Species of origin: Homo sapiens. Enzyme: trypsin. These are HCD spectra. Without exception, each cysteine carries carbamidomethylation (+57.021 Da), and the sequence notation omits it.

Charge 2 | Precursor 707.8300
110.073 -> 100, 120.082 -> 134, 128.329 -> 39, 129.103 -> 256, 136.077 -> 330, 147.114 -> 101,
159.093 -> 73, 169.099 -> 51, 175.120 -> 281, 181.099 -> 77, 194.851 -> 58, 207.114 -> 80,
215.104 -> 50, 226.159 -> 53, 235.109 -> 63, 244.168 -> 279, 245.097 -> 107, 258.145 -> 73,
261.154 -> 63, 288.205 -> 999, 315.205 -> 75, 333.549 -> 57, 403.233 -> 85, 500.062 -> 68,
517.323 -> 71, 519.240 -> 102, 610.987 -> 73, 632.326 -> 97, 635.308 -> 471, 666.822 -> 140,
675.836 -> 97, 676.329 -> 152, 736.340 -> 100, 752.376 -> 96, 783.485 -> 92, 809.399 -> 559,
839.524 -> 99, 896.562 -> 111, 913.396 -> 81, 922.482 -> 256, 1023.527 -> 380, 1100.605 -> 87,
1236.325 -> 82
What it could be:
#1 (+42.01)-MSMTLGYWDIR [99%]
Modified residues: acetylation on the N-terminus | Chemical formula: C63H95N15O18S2 | Monoisotopic mass: 1413.6421 Da | Intensity explained: 46% | Protein's organism: Homo sapiens | Order taken from the database: M1-M3, Y7-W8
Peak identities: 136.077 (imm. Y), 159.093 (imm. W), 175.120 (y1), 288.205 (y2), 403.233 (y3), 752.376 (y5), 809.399 (y6), 922.482 (y7), 1023.527 (y8)